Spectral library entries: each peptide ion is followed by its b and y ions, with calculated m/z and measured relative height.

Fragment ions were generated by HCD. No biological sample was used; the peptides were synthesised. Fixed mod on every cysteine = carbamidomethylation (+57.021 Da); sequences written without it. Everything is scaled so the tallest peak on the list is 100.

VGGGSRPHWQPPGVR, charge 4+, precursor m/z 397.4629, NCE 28
157.097	4	b2
175.119	10	y1
214.634	4	y4++
263.161	26	y5++
312.160	1	b9+++
331.209	8	y3
354.846	2	b10+++
374.696	4	b8++
410.560	1	y10+++
428.262	44	y4
458.578	1	y12+++
467.736	5	b9++
477.585	8	y13+++
496.592	48	y14+++
514.273	1	b6
525.314	100	y5
531.765	7	b10++
537.286	1	y9++
615.336	3	y10++
653.373	12	y6
658.852	2	y11++
687.363	6	y12++
748.385	5	b8
839.452	4	y7
934.464	1	b9

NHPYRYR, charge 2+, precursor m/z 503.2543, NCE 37
175.119	24	y1
252.109	100	b2
338.182	10	y2
349.162	2	b3
377.703	37	y5++
446.233	18	y6++
494.283	1	y3
657.347	5	y4
668.326	5	b5
754.399	81	y5
831.390	3	b6

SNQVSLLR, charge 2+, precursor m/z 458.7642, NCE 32
175.119	17	y1
202.082	22	b2
244.663	1	y4++
288.203	11	y2
330.141	13	b3
401.287	10	y3
429.209	2	b4
488.319	100	y4
587.388	58	y5
715.446	43	y6
829.489	1	y7

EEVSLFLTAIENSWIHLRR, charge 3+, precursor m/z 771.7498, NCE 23
175.119	1	y1
259.092	23	b2
291.185	1	y4++
358.161	8	b3
440.767	1	y6++
445.193	3	b4
484.283	1	y7++
558.277	3	b5
605.826	4	y9++
662.368	8	y10++
697.886	16	y11++
705.345	2	b6
748.410	43	y12++
804.952	57	y13++
818.429	1	b7
878.486	100	y14++
919.477	1	b8
935.028	22	y15++
978.544	52	y16++
1028.078	26	y17++
1092.600	1	y18++

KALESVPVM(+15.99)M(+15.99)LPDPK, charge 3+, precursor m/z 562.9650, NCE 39
147.113	14	y1
200.139	2	b2
244.166	100	y2
313.223	4	b3
314.687	1	b6++
359.193	1	y3
363.213	4	b7++
412.747	1	b8++
442.266	4	b4
456.245	18	y4
486.265	2	b9++
529.298	9	b5
569.329	5	y5
628.366	47	b6
716.365	4	y6
725.419	2	b7
824.488	11	b8
863.400	4	y7
962.469	1	y8
971.523	2	b9
1059.521	1	y9
1118.558	1	b10

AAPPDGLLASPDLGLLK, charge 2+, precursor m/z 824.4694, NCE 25
147.113	4	y1
240.134	22	b3
260.197	5	y2
337.187	2	b4
430.302	3	y4
452.214	5	b5
509.235	1	b6
543.386	9	y5
622.320	10	b7
704.906	30	y14++
735.404	8	b8
753.432	100	y15++
755.466	9	y7
788.951	2	y16++
806.441	9	b9
842.498	16	y8
893.473	4	b10
913.535	15	y9
1026.619	13	y10
1105.552	3	b12
1139.703	2	y11
1196.725	5	y12
1311.752	2	y13
1388.742	3	b15
1408.805	13	y14

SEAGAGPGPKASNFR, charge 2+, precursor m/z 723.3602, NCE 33
175.119	12	y1
217.082	33	b2
288.119	10	b3
322.187	4	y2
345.140	16	b4
410.227	11	y7++
416.178	6	b5
436.230	4	y3
438.738	9	y8++
473.199	4	b6
487.264	71	y9++
515.775	100	y10++
523.262	17	y4
551.294	31	y11++
562.770	3	b13++
579.804	53	y12++
594.299	23	y5
615.323	89	y13++
627.273	1	b8
679.844	10	y14++
722.394	5	y6
819.447	36	y7
852.421	1	b10
876.469	24	y8
923.458	3	b11
973.521	69	y9
1010.490	1	b12
1030.543	63	y10
1101.580	12	y11
1124.533	3	b13
1158.601	17	y12
1229.639	12	y13
1271.601	2	b14